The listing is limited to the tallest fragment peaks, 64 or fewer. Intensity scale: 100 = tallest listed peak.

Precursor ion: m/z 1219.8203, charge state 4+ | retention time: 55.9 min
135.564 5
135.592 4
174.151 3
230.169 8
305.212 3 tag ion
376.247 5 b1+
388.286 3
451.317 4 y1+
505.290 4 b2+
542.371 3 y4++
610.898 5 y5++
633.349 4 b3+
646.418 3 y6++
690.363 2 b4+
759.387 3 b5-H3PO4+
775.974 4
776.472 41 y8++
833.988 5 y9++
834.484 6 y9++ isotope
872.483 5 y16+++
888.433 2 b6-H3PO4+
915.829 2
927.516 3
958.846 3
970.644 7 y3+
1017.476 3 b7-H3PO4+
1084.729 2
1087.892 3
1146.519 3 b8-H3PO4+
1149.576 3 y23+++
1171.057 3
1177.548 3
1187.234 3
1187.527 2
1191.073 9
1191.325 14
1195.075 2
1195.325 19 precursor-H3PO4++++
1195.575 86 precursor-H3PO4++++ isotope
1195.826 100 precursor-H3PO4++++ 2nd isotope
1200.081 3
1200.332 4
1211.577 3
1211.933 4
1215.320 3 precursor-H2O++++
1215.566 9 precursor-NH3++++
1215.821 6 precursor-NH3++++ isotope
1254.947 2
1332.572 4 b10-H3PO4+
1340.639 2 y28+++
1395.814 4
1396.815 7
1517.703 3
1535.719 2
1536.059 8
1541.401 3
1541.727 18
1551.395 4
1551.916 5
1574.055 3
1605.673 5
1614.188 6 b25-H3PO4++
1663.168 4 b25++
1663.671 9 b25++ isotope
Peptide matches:
#1 (tmtpro)-AEQGS(ph)EEEGEGEEEEEEGGESK(tmtpro)ADDPYAHLSK(tmtpro)K(tmtpro) | 98%
PTMs: a TMTpro tag on the N-terminus, phosphorylation on S5, a TMTpro tag on K22, a TMTpro tag on K32 and a TMTpro tag on K33; Formula: C177[13C]28H320N43[15N]8O82P; Calculated monoisotopic mass: 4875.2878 Da; Matched intensity: 70%; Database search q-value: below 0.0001; Protein match: ATP-binding cassette sub-family F member 1 (ABCF1, Q8NE71); Taxon: Homo sapiens; Neutral mass: 4875.252 Da

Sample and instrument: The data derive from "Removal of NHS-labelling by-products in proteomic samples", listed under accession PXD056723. Organisms in this study: Homo sapiens and Bos taurus. Experimental condition: strain: Expi293; material: cell line tryptic peptides; treatment: pooled quench conditions; extract: phosphopeptide enriched (Zr IMAC); pooled channels: Tris, hydroxylamine, methylamine quench. The digestion used trypsin. The instrument was Orbitrap Ascend, and the fragmentation method was HCD.